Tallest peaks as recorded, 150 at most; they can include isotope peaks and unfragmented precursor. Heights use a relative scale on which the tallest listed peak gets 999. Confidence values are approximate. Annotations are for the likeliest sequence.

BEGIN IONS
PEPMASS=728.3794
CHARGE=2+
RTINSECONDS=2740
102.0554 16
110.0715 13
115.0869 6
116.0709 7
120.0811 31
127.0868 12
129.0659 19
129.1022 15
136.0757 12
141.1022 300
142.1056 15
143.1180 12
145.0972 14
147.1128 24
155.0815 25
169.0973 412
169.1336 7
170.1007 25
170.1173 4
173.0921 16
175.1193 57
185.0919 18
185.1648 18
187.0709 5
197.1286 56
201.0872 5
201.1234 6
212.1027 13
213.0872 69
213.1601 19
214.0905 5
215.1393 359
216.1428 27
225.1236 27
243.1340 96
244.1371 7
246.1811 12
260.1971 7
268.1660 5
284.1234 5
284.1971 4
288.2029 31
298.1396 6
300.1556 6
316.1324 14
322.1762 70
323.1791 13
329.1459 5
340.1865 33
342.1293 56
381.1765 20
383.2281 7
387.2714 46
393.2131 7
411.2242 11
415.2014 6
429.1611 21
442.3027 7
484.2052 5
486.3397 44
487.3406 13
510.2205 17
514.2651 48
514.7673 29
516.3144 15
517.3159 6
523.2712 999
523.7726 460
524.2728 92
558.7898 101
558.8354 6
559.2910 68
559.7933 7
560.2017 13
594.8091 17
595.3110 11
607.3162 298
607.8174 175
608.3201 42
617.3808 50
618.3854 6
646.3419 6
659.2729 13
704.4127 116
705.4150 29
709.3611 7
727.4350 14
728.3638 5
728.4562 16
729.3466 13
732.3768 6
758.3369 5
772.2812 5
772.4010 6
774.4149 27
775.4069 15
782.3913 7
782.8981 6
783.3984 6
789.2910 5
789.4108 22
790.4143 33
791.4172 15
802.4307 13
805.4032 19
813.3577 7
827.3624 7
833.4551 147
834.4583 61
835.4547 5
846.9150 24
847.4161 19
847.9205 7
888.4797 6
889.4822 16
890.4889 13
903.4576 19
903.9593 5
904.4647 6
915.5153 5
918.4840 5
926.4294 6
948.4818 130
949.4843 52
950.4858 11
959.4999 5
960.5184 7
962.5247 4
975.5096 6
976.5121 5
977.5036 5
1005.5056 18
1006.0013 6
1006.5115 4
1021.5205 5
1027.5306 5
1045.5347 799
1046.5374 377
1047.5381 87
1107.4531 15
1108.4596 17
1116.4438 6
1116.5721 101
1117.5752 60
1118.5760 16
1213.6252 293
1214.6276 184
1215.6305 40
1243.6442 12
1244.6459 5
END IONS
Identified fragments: a1 = 102.06 | int. PA-28 = 141.10 | int. PA-28+i = 142.11 | int. PA = 169.10 | int. PA+i = 170.10 | y1 = 175.12 | int. PD-28 = 185.09 | int. VI-28 = 185.16 | int. PD = 213.09 | int. VI = 213.16 | int. PD+i = 214.09 | a2 = 215.14 | a2+i = 216.14 | b2-18 = 225.12 | b2 = 243.13 | b2+i = 244.14 | int. APD = 284.12 | y2 = 288.20 | b3-18 = 322.18 | b3-18+i = 323.18 | b3 = 340.19 | int. PDE = 342.13 | int. PAPD = 381.18 | a4 = 383.23 | y3 = 387.27 | b4-18 = 393.21 | b4 = 411.22 | int. PDES = 429.16 | y4 = 486.34 | y4+i = 487.34 | int. PAPDE = 510.22 | y9-18^2 = 514.27 | y9-18^2+i = 514.77 | y9^2 = 523.27 | y9^2+i = 523.77 | y9^2+2i = 524.27 | y10^2 = 558.79 | y10^2+i = 559.29 | y10^2+2i = 559.79 | int. PDESM = 560.20 | y11^2 = 607.32 | y11^2+i = 607.82 | y11^2+2i = 608.32 | y5 = 617.38 | y5+i = 618.39 | int. PDESMV = 659.27 | y6 = 704.41 | y6+i = 705.42 | y7 = 833.46 | y7+i = 834.46 | y7+2i = 835.45 | y8 = 948.48 | y8+i = 949.48 | y8+2i = 950.49 | y9-18 = 1027.53 | y9 = 1045.53 | y9+i = 1046.54 | y9+2i = 1047.54 | y10 = 1116.57 | y10+i = 1117.58 | y10+2i = 1118.58 | y11 = 1213.63 | y11+i = 1214.63 | y11+2i = 1215.63
Best hit: EIPAPDESMVVIR
Match confidence: 99%
Next best: none in contention
Modifications: none
Elemental formula: C63H106N16O21S
Precursor error: +0.2 ppm
Cleavages seen: 11 of 12
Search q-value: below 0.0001
Protein: Phosphoribulokinase, plasmid (cfxP, P19924)
Position in protein: 222-234
Organism: Cupriavidus necator
Precursor neutral mass: 1454.744 Da

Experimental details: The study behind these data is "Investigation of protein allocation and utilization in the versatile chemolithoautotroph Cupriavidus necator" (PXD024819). Biological source: Cupriavidus necator H16. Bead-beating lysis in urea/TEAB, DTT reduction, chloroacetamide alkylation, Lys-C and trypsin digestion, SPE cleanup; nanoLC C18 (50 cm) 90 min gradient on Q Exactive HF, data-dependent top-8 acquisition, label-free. Recorded for this sample: strain: H16 (DSM 428); genome: GCA_000009285.2; material: whole cells; setting: chemostat steady state; medium: minimal medium, ammonium limitation (fructose carbon source); dilution rate: 0.20 per hour. The protein sample was treated with trypsin for digestion. Measured on Q Exactive HF (HCD).